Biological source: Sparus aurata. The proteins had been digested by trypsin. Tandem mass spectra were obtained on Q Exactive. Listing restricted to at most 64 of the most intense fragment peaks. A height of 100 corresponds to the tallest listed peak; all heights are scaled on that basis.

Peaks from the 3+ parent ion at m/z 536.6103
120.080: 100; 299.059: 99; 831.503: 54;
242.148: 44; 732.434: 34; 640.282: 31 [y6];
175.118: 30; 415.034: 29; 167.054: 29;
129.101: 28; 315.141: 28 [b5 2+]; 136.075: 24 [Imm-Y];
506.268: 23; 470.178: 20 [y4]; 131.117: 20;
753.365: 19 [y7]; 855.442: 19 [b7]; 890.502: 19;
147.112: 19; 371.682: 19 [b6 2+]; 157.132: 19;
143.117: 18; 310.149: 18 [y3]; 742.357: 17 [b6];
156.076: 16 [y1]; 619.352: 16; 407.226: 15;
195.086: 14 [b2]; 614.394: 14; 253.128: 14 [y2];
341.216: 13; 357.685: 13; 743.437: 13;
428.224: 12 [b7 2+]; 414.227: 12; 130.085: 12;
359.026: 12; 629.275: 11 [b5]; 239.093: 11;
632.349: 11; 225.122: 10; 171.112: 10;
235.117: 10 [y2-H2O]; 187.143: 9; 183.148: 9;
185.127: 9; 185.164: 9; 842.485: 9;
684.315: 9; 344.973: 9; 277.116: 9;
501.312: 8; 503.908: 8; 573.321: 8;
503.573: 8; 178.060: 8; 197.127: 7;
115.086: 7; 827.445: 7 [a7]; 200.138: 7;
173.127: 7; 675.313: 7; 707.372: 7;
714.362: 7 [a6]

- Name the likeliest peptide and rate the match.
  {"GHYRDILLGLC[Carbamidomethyl]GPH": "very high"}
Apparently also in the isolation window: LQVILPFSR, 2+, precursor 536.83. Ions: y1 175.118, b2 242.148, b3 341.216, y4 506.268, y5 619.352, y6 732.434, y7 831.503